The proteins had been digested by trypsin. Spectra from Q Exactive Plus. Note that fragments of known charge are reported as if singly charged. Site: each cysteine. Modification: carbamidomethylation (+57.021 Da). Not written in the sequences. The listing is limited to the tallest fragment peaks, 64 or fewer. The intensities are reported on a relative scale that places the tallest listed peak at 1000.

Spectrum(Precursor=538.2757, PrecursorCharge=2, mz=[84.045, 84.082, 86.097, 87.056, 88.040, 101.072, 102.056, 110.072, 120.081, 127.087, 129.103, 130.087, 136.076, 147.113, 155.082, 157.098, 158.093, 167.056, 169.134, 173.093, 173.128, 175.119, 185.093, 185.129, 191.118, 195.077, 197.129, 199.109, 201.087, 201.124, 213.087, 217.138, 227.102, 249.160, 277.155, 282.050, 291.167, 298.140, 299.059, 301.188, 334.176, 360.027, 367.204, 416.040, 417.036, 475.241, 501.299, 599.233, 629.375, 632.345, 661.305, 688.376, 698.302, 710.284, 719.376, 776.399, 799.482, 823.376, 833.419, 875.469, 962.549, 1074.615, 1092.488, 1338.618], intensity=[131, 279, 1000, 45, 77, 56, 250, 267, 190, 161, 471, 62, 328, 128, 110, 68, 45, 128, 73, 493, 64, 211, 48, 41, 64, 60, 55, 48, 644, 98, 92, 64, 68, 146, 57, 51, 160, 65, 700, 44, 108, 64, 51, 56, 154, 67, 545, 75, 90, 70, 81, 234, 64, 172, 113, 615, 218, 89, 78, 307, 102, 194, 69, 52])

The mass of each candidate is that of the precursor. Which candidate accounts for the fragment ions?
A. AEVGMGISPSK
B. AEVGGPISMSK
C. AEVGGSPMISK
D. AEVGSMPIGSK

Answer: D
How many b and y ions does each candidate match? 5 for A, 5 for B, 5 for C and 8 for D.

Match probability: 99%
Fragment matches:
E-H2O immonium	84.045
K-NH3 immonium	84.082
L/I immonium	86.097
E immonium	102.056
y1-H2O	129.103
y1-NH3	130.087
y1	147.113
a2	173.093
b2	201.087
y3	291.167
y5	501.299
y6	632.345
y7	719.376
y8	776.399
y9	875.469